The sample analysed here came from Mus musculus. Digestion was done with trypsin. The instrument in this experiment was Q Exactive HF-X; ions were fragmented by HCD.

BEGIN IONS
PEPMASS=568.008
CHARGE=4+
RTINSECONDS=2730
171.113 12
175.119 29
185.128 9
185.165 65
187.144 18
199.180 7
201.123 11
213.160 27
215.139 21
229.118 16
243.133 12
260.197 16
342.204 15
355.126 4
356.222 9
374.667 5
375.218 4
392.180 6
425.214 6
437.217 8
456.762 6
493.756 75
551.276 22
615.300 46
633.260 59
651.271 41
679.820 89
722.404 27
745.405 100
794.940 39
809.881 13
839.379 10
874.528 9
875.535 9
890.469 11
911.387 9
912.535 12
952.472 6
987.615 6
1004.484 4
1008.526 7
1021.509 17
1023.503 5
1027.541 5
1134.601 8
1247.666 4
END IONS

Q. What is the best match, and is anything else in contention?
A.
* EYRSDPYEQDIREYSYR (prob. 99%)

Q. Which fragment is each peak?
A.
175.119	y1
201.123	internal DI-28
229.118	internal DI
374.667	b6^2+
425.214	y3
437.217	y6^2+
493.756	y7^2+
615.300	y9^2+
633.260	b5-18
651.271	b5
679.820	y10^2+
809.881	y12^2+
911.387	b7
Further peaks fit a co-eluting peptide: IVEILLMKDRETNK (3+), giving b2 213.160, b3 342.204, y7 890.469, y8 1021.509, y9 1134.601